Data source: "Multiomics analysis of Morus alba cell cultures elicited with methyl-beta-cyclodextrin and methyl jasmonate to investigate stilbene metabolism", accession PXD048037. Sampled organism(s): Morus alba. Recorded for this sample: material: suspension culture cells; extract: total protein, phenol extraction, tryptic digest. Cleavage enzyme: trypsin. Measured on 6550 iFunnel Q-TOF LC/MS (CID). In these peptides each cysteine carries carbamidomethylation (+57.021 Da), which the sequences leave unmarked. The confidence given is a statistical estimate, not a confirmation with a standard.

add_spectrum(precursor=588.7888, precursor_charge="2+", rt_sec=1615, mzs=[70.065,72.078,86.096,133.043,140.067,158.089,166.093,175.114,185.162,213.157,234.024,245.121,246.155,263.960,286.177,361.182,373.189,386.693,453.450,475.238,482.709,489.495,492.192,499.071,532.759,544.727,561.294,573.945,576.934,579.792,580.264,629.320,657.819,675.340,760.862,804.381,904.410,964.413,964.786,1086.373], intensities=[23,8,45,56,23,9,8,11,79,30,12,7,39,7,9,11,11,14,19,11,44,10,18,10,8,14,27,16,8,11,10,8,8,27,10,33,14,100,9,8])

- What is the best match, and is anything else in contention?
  {"IVCENSLDAR": 0.99}

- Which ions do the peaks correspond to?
  y2 +AR (246.16); y3 +D (361.18); y5 +SL (561.29); y6 +N (675.34); y7 +E (804.38); y8 +C (964.41); y8^2 (482.71); b2 +IV (213.16); b3 +C (373.19); y1-NH3 (158.09); a2 (185.16); immonium L/I (86.10); immonium C(cam) (133.04)

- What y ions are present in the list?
  y2, y3, y5, y6, y7 and y8.

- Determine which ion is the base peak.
  m/z 964.413 is due to y8, that is, the last 8 residues (CENSLDAR), charge 1+.